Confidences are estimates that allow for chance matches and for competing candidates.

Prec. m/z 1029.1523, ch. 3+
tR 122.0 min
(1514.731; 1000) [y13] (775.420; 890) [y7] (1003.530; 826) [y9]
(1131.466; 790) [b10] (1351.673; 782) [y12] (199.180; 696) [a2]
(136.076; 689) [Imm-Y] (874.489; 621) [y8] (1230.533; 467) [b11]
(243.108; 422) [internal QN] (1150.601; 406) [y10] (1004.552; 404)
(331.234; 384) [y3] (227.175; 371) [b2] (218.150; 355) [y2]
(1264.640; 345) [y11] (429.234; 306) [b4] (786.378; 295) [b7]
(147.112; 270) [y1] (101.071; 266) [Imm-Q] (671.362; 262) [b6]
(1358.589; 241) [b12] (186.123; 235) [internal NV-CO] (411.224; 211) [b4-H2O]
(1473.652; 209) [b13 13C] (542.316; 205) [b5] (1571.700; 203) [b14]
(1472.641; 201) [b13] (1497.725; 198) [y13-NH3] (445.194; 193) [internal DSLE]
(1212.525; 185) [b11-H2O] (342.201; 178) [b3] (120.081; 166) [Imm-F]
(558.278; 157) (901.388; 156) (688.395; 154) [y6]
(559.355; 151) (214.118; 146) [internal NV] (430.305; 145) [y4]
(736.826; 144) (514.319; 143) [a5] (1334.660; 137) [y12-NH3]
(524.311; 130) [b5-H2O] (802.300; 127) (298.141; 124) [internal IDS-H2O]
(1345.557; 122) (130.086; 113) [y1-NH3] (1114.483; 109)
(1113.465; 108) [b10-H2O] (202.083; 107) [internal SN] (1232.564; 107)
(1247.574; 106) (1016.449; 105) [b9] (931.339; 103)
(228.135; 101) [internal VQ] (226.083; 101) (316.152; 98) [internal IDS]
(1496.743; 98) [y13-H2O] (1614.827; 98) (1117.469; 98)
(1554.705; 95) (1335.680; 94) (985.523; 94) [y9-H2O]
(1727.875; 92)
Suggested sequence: LIDSLEDDDDVQNVYSNFEVSEEVLAK
ID confidence: 99%
PTMs: none; Precursor error: +1.7 ppm; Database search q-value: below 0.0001; Precursor neutral mass: 3084.435 Da; Order taken from the database: none

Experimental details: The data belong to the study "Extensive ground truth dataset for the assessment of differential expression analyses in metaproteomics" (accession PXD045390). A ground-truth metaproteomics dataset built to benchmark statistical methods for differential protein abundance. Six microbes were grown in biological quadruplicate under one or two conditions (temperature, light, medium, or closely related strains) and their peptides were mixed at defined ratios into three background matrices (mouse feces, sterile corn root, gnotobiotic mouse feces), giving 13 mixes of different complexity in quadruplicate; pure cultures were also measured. Proteolysis: trypsin. Run on Orbitrap Exploris 480, fragmented with HCD.